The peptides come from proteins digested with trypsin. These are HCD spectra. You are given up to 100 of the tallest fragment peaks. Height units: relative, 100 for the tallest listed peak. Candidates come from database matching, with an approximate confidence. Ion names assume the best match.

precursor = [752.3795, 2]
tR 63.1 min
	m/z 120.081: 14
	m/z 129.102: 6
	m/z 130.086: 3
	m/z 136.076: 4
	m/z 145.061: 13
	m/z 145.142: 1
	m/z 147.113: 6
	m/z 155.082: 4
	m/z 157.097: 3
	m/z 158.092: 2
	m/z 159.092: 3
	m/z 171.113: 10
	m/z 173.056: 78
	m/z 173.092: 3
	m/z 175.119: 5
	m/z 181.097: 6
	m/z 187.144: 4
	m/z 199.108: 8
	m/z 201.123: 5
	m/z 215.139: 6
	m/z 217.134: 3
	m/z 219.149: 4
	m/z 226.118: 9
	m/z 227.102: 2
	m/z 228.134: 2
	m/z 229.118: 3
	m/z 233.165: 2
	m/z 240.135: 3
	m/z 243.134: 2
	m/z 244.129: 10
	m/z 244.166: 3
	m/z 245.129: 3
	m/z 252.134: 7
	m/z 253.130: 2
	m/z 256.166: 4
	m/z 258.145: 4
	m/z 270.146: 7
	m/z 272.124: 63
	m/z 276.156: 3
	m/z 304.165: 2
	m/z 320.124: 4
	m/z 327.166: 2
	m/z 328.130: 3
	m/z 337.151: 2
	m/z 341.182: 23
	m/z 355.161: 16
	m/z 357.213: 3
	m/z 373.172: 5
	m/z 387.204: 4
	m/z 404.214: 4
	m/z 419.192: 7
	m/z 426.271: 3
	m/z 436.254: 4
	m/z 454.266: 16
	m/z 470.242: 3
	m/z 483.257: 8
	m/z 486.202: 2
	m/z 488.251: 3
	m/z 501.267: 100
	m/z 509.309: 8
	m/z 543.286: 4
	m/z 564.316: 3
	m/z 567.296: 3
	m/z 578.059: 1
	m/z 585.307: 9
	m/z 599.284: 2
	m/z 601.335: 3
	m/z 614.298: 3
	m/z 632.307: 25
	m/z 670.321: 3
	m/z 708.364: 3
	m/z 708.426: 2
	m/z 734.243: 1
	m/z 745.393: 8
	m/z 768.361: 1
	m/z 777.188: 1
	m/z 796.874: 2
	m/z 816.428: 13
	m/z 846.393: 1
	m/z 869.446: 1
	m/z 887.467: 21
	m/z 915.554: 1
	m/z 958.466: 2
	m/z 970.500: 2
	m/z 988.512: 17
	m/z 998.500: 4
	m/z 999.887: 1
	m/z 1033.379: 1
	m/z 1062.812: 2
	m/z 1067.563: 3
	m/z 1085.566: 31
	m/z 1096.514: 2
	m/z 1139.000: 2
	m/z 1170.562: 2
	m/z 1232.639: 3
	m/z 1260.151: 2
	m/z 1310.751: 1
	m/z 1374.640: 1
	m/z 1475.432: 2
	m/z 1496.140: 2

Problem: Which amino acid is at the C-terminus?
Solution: That is lysine (K).

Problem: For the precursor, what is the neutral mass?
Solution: Mass (neutral) 1502.744 Da, computed as (m/z − 1.00728) × 2.

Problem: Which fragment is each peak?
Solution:
m/z 147.113: y1 +K
m/z 276.156: y2 +E
m/z 404.214: y4 +GA
m/z 501.267: y5 +P
m/z 632.307: y6 +M
m/z 745.393: y7 +L
m/z 816.428: y8 +A
m/z 887.467: y9 +A
m/z 988.512: y10 +T
m/z 1085.566: y11 +P
m/z 543.286: y11^2+
m/z 1232.639: y12 +F
m/z 173.056: b1 +[Carbamyl]-E
m/z 272.124: b2 +V
m/z 419.192: b3 +F
m/z 129.102: y1-18
m/z 130.086: y1-17
m/z 258.145: y2-18
m/z 483.257: y5-18
m/z 614.298: y6-18
m/z 970.500: y10-18
m/z 1067.563: y11-18
m/z 599.284: b5-18
m/z 670.321: b6-18
m/z 145.061: a1
m/z 244.129: a2
m/z 155.082: int(PG)
m/z 171.113: int(PT-28)
m/z 173.092: int(TA)
m/z 181.097: int(PT-18)
m/z 199.108: int(PT)
m/z 217.134: int(FP-28)
m/z 226.118: int(PGA)
m/z 245.129: int(FP)
m/z 252.134: int(PTA-18)
m/z 256.166: int(AAL)
m/z 270.146: int(PTA)
m/z 341.182: int(PTAA)
m/z 355.161: int(PGAE)
m/z 357.213: int(TAAL)
m/z 387.204: int(AALM)
m/z 454.266: int(PTAAL)
m/z 585.307: int(PTAALM)
m/z 120.081: imm F

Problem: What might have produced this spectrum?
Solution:
1. [Carbamyl]-EVFPTAALMPGAEK (99%)